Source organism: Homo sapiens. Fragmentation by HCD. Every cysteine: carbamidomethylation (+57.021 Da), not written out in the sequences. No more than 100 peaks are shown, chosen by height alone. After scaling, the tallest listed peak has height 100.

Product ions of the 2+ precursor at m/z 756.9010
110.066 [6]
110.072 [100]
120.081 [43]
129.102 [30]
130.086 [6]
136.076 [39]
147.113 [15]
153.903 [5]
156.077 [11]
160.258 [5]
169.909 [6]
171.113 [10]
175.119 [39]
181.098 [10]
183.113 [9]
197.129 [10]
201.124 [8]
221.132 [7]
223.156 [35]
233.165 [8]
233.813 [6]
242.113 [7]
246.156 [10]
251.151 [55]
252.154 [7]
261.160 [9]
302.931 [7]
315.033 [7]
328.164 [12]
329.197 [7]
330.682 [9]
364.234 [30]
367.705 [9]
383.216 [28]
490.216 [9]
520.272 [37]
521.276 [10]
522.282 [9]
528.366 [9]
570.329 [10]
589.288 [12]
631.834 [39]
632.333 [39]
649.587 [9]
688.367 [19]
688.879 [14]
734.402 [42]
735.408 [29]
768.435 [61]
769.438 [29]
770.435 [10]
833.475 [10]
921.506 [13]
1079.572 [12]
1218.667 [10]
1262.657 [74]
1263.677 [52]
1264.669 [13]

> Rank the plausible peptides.
HLPSGTSVTLHHAR, 90%

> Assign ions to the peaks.
110.072,imm(H)
175.119,y1
183.113,internal-VT-H2O
201.124,internal-VT
223.156,a2
242.113,internal-PSG
246.156,y2
251.151,b2
252.154,b2 iso1
383.216,y3
520.272,y4
521.276,y4 iso1
631.834,y12^2
632.333,y12^2 iso1
688.367,y13^2
734.402,y6
735.408,y6 iso1
833.475,y7
1262.657,y12

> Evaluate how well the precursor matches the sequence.
The m/z should be 756.9051 in theory, so the error is -5.5 ppm.

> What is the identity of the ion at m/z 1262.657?
That peak, m/z 1262.657, is y12: the last 12 residues (PSGTSVTLHHAR), charge 1+.

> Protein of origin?
Surfactant-associated protein 2 (SFTA2, Q6UW10), residues 56 to 69.